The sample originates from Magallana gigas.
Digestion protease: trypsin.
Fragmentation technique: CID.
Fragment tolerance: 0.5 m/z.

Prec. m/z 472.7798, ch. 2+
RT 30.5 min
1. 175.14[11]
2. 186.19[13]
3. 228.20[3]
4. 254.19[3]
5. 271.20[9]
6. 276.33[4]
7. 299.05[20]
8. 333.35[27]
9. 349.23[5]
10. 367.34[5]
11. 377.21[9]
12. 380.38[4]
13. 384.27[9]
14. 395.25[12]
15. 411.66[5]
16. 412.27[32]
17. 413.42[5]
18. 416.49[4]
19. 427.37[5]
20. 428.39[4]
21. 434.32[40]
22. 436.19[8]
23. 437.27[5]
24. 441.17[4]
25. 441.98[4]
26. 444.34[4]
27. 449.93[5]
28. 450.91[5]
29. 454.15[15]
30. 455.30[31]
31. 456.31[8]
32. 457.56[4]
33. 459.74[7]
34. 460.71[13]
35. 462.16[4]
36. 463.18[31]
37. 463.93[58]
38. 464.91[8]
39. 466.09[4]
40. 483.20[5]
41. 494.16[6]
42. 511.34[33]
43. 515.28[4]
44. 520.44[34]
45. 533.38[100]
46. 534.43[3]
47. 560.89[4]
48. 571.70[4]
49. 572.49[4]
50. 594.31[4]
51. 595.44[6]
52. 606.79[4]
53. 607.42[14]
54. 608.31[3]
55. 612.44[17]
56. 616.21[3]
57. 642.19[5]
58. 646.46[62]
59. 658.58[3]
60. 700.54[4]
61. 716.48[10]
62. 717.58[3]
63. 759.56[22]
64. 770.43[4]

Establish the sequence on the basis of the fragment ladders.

For precursor m/z 472.7798 and charge 2+: neutral mass 943.545 Da.

From the C-terminus, the y series, with water plus one proton (19.018) as its origin:
y1 175.14: +156.12 = R
y2 276.33: +101.19 = T
y3 333.35: +57.02 = G
y4 434.32: +100.97 = T
y5 533.38: +99.06 = V
y6 646.46: +113.08 = L/I
y7 759.56: +113.10 = L/I
Subtract the last y ion from the whole peptide (MH+): 184.99 = a gap that fits A + N, or G + K/Q (order open)

b series (read from the N-terminus; start 1.007, a proton):
b2 186.19: +185.18 = a gap that fits A + N, or G + K/Q (order open)
b4 412.27: +226.08 = a gap that fits E + P, or L/I + L/I (order open)
b5 511.34: +99.07 = V
b6 612.44: +101.10 = T
b8 770.43: +157.99 = a gap that fits A + S, or G + T (order open)
(MH+ - H2O) less the final b ion: 156.11 = R

Reading, N- to C-terminus: [185.18 Da]LLVTGTR (unresolved stretches are given as masses). L = Leu or Ile.

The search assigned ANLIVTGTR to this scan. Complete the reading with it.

The gap of 185.18 is AN, calculated 185.080.
Total: 943.545 Da calculated, 943.545 Da from the precursor.

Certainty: 99%
Peak assignments: 175.14 = y1 | 276.33 = y2 | 333.35 = y3 | 434.32 = y4 | 533.38 = y5 | 646.46 = y6 | 759.56 = y7 | 186.19 = b2 | 412.27 = b4 | 511.34 = b5 | 612.44 = b6 | 770.43 = b8 | 515.28 = y5-18 | 395.25 = b4-17 | 595.44 = b6-17 | 271.20 = a3 | 463.93 = parent-18^2+ | 413.42 = b4 iso1 | 534.43 = y5 iso1